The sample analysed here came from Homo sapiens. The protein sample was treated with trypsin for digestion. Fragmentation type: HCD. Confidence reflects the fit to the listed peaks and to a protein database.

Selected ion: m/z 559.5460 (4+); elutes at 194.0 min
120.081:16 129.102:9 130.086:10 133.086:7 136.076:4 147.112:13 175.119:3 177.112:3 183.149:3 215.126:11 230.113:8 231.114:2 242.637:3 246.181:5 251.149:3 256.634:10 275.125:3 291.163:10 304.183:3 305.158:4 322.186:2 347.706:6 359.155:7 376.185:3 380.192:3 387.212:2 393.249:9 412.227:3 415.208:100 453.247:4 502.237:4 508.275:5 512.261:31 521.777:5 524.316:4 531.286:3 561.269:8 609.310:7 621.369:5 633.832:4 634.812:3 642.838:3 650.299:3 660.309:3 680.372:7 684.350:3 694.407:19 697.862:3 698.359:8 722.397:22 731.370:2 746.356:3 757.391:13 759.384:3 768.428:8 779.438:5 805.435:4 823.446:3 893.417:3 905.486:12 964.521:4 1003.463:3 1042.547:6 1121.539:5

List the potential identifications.
[-17.0265]-QFRPPITQEIHHFLDFVK - very high

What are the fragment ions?
415.208 [b3]; 512.261 [b4]; 722.397 [b6]; 694.407 [a6]; 120.081 [F immonium]; 757.391 [y12++]; 147.112 [y1]; 905.486 [y7]; 256.634 [b4++]; 130.086 [y1-NH3]; 393.249 [y3]; 129.102 [y1-H2O]; 768.428 [y6]; 698.359 [y11-NH3++]; 230.113 [int TQ]; 359.155 [int TQE]; 609.310 [b5]; 1042.547 [y8]; 521.777 [y8++]; 246.181 [y2]; 508.275 [y4]; 453.247 [y7++]; 305.158 [b5++]; 633.832 [y10-H2O++]; 805.435 [b7-H2O]; 275.125 [int HH]; 697.862 [y11-H2O++]; 412.227 [b7++]; 376.185 [int FLD]; 642.838 [y10++]; 251.149 [int IH]; 380.192 [int EIH]; 823.446 [b7]; 387.212 [a3]; 231.114 [a2]

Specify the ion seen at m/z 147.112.
You are looking at y1 at m/z 147.112, which corresponds to the last residue (K), charge 1+.